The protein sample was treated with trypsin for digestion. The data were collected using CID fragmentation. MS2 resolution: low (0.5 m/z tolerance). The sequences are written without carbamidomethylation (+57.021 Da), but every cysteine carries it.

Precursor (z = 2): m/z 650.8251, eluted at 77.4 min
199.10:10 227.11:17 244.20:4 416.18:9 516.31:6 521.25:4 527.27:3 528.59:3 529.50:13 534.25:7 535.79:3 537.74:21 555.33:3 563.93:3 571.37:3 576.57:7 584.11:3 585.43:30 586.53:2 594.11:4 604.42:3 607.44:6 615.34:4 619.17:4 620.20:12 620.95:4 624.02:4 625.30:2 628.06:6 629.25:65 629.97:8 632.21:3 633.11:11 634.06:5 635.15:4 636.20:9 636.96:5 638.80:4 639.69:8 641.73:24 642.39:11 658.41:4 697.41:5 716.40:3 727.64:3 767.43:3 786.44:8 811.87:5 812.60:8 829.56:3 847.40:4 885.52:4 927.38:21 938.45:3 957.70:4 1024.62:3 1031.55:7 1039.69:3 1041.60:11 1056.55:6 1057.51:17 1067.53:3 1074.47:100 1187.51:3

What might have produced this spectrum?
IIFDDYK(+43.01)ESK - 90%

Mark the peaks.
534.25 y4, 697.41 y5, 927.38 y7, 1074.47 y8, 537.74 y8++, 1187.51 y9, 227.11 b2, 604.42 b5, 767.43 b6, 938.45 b7, 1067.53 b8, 516.31 y4-H2O, 1057.51 y8-NH3, 585.43 y9-H2O++, 199.10 a2, 641.73 prec-H2O++

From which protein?
Immunity protein WapI (wapI, Q07836), residues 97 to 106.

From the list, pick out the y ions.
y4, y5, y7, y8 and y9.

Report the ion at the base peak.
m/z 1074.47 is assigned as y8, that is, the last 8 residues (FDDYKESK), charge 1+.

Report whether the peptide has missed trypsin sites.
Missed sites: 0.